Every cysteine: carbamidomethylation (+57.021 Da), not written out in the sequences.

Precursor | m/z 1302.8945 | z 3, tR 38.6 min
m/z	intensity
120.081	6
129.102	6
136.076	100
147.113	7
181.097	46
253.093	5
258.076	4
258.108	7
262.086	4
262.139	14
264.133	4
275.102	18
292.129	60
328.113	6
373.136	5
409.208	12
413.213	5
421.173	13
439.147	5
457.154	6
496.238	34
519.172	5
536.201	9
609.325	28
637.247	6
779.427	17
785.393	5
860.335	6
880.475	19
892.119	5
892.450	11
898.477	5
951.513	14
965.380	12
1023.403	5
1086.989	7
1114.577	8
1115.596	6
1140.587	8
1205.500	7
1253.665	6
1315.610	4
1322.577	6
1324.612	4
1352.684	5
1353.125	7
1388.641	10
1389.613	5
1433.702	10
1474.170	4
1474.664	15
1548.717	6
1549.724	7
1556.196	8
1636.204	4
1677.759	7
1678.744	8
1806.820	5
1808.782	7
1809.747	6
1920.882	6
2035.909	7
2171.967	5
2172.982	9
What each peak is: {"F immonium": 120.08, "y(1)-H2O+": 129.10, "Y immonium": 136.08, "y(1)+": 147.11, "internal HD": 253.09, "internal QE": 258.11, "internal TC": 262.09, "y(2)+": 262.14, "a(2)+": 264.13, "b(2)-NH3+": 275.10, "b(2)+": 292.13, "internal QED": 373.14, "y(3)+": 409.21, "b(3)+": 421.17, "y(4)+": 496.24, "b(4)-NH3+": 519.17, "b(4)+": 536.20, "y(5)+": 609.33, "b(5)+": 637.25, "y(7)+": 779.43, "y(8)+": 880.48, "y(9)+": 951.51, "y(10)+": 1114.58, "y(11)-NH3+": 1315.61, "y(12)+": 1433.70, "y(27)++": 1474.17, "y(27)++ M+1": 1474.66, "y(13)+": 1548.72, "y(13)+ M+1": 1549.72, "y(14)+": 1677.76, "y(15)+": 1806.82, "y(18)+": 2171.97, "y(18)+ M+1": 2172.98}
Suggested sequence: YQEDTCYGDAGSAFAVHDLEEDTW(diox)YATGILSFDK, probability 90%
Mods: dioxidation on W24 | Formula: C172H240N40O63S | Error: +2.3 ppm | Share of listed intensity explained: 66% | Bond coverage: 19 of 33 | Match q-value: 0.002 | Neutral mass: 3905.662 Da

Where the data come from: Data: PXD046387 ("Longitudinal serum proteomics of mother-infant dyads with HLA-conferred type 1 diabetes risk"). The analysed material came from Homo sapiens. Serum proteomes were profiled longitudinally in mother-infant dyads with HLA-conferred type 1 diabetes susceptibility, where infants were weaned to extensively hydrolyzed or regular infant formula. Maternal samples were taken in pregnancy, at delivery and postpartum, and infant samples from cord blood onward, to study feeding effects, dyad correlations and perinatal and age-related changes. Sample conditions: material: serum; clinical group: HLA-conferred type 1 diabetes risk; time: time of delivery. The enzyme used for digestion was trypsin. Measured on Q Exactive HF (HCD).